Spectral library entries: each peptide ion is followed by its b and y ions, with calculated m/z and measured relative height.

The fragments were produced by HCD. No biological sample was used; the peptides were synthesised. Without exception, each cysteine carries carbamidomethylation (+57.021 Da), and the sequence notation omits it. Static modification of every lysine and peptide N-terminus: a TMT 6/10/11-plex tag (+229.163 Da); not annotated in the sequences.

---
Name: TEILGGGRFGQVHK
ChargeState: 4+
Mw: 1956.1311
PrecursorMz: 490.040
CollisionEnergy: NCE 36
data:
  257.171: 40.0  # y2^2
  306.705: 5.0  # y3^2
  331.218: 5.0  # b1
  376.276: 72.0  # y1
  399.245: 1.0  # y5^2
  424.577: 5.0  # y10^3
  460.260: 81.0  # b2
  462.272: 9.0  # y11^3
  472.779: 3.0  # y6^2
  507.301: 5.0  # b8^2
  513.335: 45.0  # y2
  573.345: 68.0  # b3
  579.341: 4.0  # y8^2
  607.851: 12.0  # y9^2
  609.346: 8.0  # b10^2
  612.403: 5.0  # y3
  636.362: 100.0  # y10^2
  673.375: 71.0  # b11^2
  686.429: 7.0  # b4
  692.904: 30.0  # y11^2
  722.909: 19.0  # b12^2
  743.450: 3.0  # b5
  749.446: 4.0  # y12^2
  791.439: 2.0  # b13^2
  797.483: 2.0  # y5
  857.493: 1.0  # b7
  1345.743: 2.0  # b11

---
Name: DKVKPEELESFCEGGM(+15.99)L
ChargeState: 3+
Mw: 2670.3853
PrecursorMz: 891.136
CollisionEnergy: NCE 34
data:
  132.102: 8.0  # y1
  279.137: 31.0  # y2
  336.159: 5.0  # y3
  345.197: 100.0  # b1
  393.180: 6.0  # y4
  401.265: 6.0  # b3^2
  579.894: 64.0  # b4^2
  692.942: 28.0  # b6^2
  702.455: 8.0  # b2
  757.463: 67.0  # b7^2
  801.523: 11.0  # b3
  814.005: 35.0  # b8^2
  878.527: 74.0  # b9^2
  922.043: 56.0  # b10^2
  995.577: 26.0  # b11^2
  1075.592: 12.0  # b12^2
  1140.113: 7.0  # b13^2
  1158.781: 7.0  # b4
  1168.624: 13.0  # b14^2
  1197.135: 20.0  # b15^2

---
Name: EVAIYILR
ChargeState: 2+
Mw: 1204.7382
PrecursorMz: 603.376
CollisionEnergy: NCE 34
data:
  175.119: 100.0  # y1
  288.203: 6.0  # y2
  359.213: 38.0  # b1
  401.287: 3.0  # y3
  458.281: 15.0  # b2
  529.318: 24.0  # b3
  564.350: 6.0  # y4
  642.402: 50.0  # b4
  677.434: 4.0  # y5
  748.472: 12.0  # y6
  805.466: 44.0  # b5
  847.540: 16.0  # y7
  918.550: 25.0  # b6
  1031.634: 9.0  # b7

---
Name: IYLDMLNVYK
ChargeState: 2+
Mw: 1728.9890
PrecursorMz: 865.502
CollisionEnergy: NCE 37
data:
  343.254: 91.0  # b1
  376.276: 61.0  # y1
  506.318: 60.0  # b2
  539.339: 71.0  # y2
  619.402: 24.0  # b3
  638.407: 24.0  # y3
  734.429: 100.0  # b4
  752.450: 37.0  # y4
  978.553: 24.0  # b6
  996.575: 28.0  # y6
  1092.596: 32.0  # b7
  1111.602: 17.0  # y7
  1191.665: 15.0  # b8
  1224.686: 10.0  # y8
  1354.728: 5.0  # b9
  1387.749: 19.0  # y9

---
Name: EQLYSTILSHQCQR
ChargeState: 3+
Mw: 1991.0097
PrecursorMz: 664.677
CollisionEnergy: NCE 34
data:
  175.119: 23.0  # y1
  303.178: 4.0  # y2
  359.213: 9.0  # b1
  364.666: 35.0  # y5^2
  408.182: 24.0  # y6^2
  463.208: 20.0  # y3
  464.725: 18.0  # y7^2
  487.271: 36.0  # b2
  571.790: 4.0  # y9^2
  591.267: 48.0  # y4
  600.355: 83.0  # b3
  615.306: 3.0  # y10^2
  728.326: 50.0  # y5
  763.419: 37.0  # b4
  765.412: 5.0  # b11^2
  815.358: 100.0  # y6
  850.451: 25.0  # b5
  928.442: 69.0  # y7
  951.498: 51.0  # b6
  1041.526: 13.0  # y8
  1064.583: 18.0  # b7
  1177.667: 7.0  # b8
  1229.606: 8.0  # y10
  1264.699: 7.0  # b9
  1392.669: 3.0  # y11

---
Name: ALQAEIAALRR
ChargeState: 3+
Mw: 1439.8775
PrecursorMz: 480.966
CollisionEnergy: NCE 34
data:
  175.119: 68.0  # y1
  222.656: 3.0  # y3^2
  258.174: 7.0  # y4^2
  293.693: 19.0  # y5^2
  301.207: 12.0  # b1
  331.220: 6.0  # y2
  350.235: 100.0  # y6^2
  414.291: 24.0  # b2
  414.756: 8.0  # y7^2
  444.304: 9.0  # y3
  450.275: 6.0  # y8^2
  515.341: 23.0  # y4
  542.350: 54.0  # b3
  570.846: 15.0  # y10^2
  586.378: 40.0  # y5
  613.387: 56.0  # b4
  633.890: 54.0  # b10^2
  699.462: 12.0  # y6
  742.430: 100.0  # b5
  828.505: 4.0  # y7
  855.514: 7.0  # b6
  899.542: 2.0  # y8
  926.551: 3.0  # b7
  997.588: 4.0  # b8
  1110.672: 1.0  # b9

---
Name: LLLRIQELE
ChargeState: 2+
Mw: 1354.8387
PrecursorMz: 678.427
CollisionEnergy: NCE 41
data:
  148.060: 23.1  # y1
  261.145: 23.1  # y2
  343.254: 65.4  # b1
  363.265: 25.0  # b4^2
  456.338: 100.0  # b2
  483.837: 9.6  # b6^2
  548.358: 38.5  # b7^2
  569.422: 51.9  # b3
  604.900: 9.6  # b8^2
  787.431: 11.5  # y6
  900.515: 23.1  # y7
  1013.599: 51.9  # y8

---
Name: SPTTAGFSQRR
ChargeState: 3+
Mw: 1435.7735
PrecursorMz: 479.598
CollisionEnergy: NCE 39
data:
  166.114: 3.0  # y2^2
  175.119: 100.0  # y1
  273.659: 5.0  # y4^2
  317.202: 57.0  # b1
  331.220: 3.0  # y2
  347.193: 3.0  # y5^2
  375.704: 2.0  # y6^2
  411.222: 6.0  # y7^2
  461.746: 4.0  # y8^2
  512.270: 10.0  # y9^2
  515.303: 25.0  # b3
  560.797: 23.0  # y10^2
  616.350: 20.0  # b4
  631.838: 3.0  # b10^2
  687.387: 7.0  # b5
  744.409: 15.0  # b6
  750.401: 5.0  # y6
  821.438: 3.0  # y7

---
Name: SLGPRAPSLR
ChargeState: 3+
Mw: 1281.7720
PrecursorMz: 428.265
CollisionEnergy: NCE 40
data:
  175.119: 100.0  # y1
  236.648: 12.0  # y4^2
  272.166: 1.0  # y5^2
  288.203: 8.0  # y2
  317.202: 47.0  # b1
  370.734: 33.0  # b5^2
  375.235: 20.0  # y3
  398.743: 4.0  # y7^2
  406.253: 14.0  # b6^2
  427.254: 7.0  # y8^2
  430.286: 38.0  # b2
  454.779: 3.0  # b7^2
  472.288: 65.0  # y4
  483.796: 10.0  # y9^2
  487.308: 84.0  # b3
  498.295: 25.0  # b8^2
  543.325: 41.0  # y5
  554.837: 5.0  # b9^2
  995.584: 1.0  # b8

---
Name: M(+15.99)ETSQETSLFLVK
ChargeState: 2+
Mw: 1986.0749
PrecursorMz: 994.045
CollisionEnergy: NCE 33
data:
  376.276: 100.0  # y1
  377.206: 11.0  # b1
  475.344: 40.0  # y2
  506.248: 11.0  # b2
  588.428: 33.0  # y3
  607.296: 6.0  # b3
  694.328: 5.0  # b4
  735.497: 26.0  # y4
  822.386: 5.0  # b5
  848.581: 12.0  # y5
  935.613: 16.0  # y6
  951.429: 10.0  # b6
  1036.660: 16.0  # y7
  1052.477: 4.0  # b7
  1139.509: 3.0  # b8
  1165.703: 9.0  # y8
  1252.593: 5.0  # b9
  1293.762: 5.0  # y9
  1380.794: 7.0  # y10
  1399.661: 5.0  # b10
  1481.841: 6.0  # y11
  1512.745: 3.0  # b11
  1610.884: 2.0  # y12